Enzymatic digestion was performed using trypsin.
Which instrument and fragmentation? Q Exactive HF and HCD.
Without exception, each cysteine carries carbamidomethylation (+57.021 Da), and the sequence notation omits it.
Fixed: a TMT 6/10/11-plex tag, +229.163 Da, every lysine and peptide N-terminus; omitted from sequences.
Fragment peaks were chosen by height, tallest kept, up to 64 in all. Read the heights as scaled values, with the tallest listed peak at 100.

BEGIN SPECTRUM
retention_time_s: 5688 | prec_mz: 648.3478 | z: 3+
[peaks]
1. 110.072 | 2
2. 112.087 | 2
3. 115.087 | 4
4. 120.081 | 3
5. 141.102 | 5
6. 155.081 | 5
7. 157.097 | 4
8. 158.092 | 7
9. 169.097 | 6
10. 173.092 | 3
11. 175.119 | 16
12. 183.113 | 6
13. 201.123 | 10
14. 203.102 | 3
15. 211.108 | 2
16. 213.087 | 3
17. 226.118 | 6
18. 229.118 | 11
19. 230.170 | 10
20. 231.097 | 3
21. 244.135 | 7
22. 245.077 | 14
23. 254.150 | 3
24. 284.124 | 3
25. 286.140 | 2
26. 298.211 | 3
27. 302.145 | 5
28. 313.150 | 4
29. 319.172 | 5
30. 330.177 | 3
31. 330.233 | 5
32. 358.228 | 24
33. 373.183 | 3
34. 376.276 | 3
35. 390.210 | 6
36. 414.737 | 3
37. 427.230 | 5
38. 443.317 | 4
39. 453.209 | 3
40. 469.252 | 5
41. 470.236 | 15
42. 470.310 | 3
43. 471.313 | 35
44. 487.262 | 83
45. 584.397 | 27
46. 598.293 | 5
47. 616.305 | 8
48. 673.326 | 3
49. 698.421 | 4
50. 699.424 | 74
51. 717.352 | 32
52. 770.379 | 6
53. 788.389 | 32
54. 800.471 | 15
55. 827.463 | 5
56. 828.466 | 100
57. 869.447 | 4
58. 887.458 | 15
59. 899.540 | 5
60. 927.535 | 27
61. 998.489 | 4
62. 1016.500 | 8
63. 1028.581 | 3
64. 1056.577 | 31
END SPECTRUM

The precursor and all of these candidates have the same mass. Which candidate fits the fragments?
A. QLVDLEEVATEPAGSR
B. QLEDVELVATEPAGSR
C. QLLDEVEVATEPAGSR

The answer is C, QLLDEVEVATEPAGSR. Per candidate, the matched b and y ions number 14 for A, 12 for B and 17 for C.

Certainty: firm, 99%
Labelled peaks: imm(R-NH3) (112.087), internal PA-CO (141.102), internal AT-H2O (155.081), y1-NH3 (158.092), internal PA (169.097), internal AT (173.092), y1 (175.119), internal LD-CO (201.123), internal TE-CO (203.102), internal TE-H2O (213.087), internal PAG (226.118), internal LD (229.118), intact tag (230.170), internal TE (231.097), y5++ (244.135), internal DE (245.077), y3-NH3 (302.145), internal PAGS (313.150), y3 (319.172), a1 (330.233), b1 (358.228), y4-NH3 (373.183), y4 (390.210), a2 (443.317), y5-H2O (469.252), y5-NH3 (470.236), b2 (471.313), y5 (487.262), b3 (584.397), y6-H2O (598.293), y6 (616.305), b4 (699.424), y7 (717.352), y8-H2O (770.379), y8 (788.389), a5 (800.471), b5 (828.466), y9-H2O (869.447), y9 (887.458), a6 (899.540), b6 (927.535), y10-H2O (998.489), y10 (1016.500), a7 (1028.581), b7 (1056.577)